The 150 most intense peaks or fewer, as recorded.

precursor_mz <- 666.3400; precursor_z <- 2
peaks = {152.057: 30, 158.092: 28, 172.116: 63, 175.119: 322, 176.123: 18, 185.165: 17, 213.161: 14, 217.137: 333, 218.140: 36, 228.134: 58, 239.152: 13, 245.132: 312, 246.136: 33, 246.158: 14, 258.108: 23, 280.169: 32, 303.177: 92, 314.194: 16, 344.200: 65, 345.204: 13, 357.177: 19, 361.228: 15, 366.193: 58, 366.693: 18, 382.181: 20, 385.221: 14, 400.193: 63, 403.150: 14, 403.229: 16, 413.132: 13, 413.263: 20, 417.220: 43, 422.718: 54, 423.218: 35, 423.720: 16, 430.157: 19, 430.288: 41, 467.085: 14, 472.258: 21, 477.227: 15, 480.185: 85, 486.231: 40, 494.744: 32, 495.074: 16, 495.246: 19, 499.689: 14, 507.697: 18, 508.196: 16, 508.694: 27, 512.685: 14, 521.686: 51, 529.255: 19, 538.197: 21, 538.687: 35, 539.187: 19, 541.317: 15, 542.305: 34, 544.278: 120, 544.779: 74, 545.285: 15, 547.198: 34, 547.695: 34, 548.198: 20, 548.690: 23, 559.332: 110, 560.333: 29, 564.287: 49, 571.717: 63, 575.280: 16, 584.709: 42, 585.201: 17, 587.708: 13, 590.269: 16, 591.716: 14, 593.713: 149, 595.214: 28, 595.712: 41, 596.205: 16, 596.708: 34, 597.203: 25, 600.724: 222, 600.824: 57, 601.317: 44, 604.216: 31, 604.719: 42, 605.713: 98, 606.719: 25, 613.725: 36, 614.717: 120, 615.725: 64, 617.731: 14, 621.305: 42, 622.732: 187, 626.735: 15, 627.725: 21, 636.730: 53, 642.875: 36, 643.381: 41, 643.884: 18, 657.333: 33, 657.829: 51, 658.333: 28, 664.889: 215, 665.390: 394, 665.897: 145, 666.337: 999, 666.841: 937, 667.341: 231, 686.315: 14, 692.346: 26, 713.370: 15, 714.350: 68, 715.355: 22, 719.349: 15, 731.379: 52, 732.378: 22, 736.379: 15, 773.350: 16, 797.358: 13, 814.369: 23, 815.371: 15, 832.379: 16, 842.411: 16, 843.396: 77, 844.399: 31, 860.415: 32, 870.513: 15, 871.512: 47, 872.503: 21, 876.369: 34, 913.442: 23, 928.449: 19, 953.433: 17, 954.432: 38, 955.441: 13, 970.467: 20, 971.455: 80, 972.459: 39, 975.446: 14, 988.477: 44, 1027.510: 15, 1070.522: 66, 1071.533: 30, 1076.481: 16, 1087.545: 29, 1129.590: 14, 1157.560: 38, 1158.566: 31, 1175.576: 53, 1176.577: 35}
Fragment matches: 175.119: y1 +R, 430.288: y3 +VR, 559.332: y4 +E, 731.379: y6 +GD, 366.193: y6^2, 860.415: y7 +E, 988.477: y8 +Q, 494.744: y8^2, 1087.545: y9 +V, 544.278: y9^2, 600.824: y10^2 +L, 245.132: b2 +ML, 344.200: b3 +V, 472.258: b4 +Q, 773.350: b7 +EGD, 1157.560: b10 +EVR, 158.092: y1-NH3, 314.194: y2-NH3, 413.263: y3-NH3, 541.317: y4-H2O, 542.305: y4-NH3, 713.370: y6-H2O, 714.350: y6-NH3, 842.411: y7-H2O, 843.396: y7-NH3, 970.467: y8-H2O, 971.455: y8-NH3, 486.231: y8-NH3^2, 1070.522: y9-NH3, 217.137: a2, 657.333: precursor-H2O^2, 657.829: precursor-NH3^2, 666.337: precursor^2, 185.165: internal LV-CO, 213.161: internal LV, 228.134: internal VQ, 258.108: internal QE, 357.177: internal VQE, 385.221: internal EVR, 430.157: internal QEGD, 176.123: y1 iso1, 218.140: a2 iso1, 246.136: b2 iso1, 345.204: b3 iso1, 366.693: y6^2 iso1, 495.246: y8^2 iso1, 544.779: y9^2 iso1, 545.285: y9^2 iso2, 560.333: y4 iso1, 658.333: precursor-NH3^2 iso1, 666.841: precursor^2 iso1, 667.341: precursor^2 iso2, 715.355: y6-NH3 iso1, 732.378: y6 iso1, 844.399: y7-NH3 iso1, 972.459: y8-NH3 iso1, 1071.533: y9-NH3 iso1, 1158.566: b10 iso1
Sequences that fit:
1) MLVQEGDEVRR [0.99]
Modified residues: none; Elemental formula: C54H94N18O19S; Calculated monoisotopic mass: 1330.6663 Da; Error: -0.7 ppm; Explained intensity: 56%; Bond coverage: 8 of 10; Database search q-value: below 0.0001; Source protein: Na(+)-translocating NADH-quinone reductase subunit A (nqrA, Q5LLJ1); Residues: 45-55; Precursor neutral mass: 1330.665 Da; Order not shown by the fragments: G6-D7, V9-R10

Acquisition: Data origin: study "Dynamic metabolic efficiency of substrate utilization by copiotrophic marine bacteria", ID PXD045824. Species in the dataset: Alteromonas macleodii and Ruegeria pomeroyi DSS-3. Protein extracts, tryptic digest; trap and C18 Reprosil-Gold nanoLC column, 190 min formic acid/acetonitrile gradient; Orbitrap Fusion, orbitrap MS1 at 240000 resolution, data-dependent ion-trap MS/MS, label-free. Sample details: strain: DSS-3; material: cells; medium: glucose + acetate. The digestion used trypsin. The mass spectrometer used for acquisition was Orbitrap Fusion.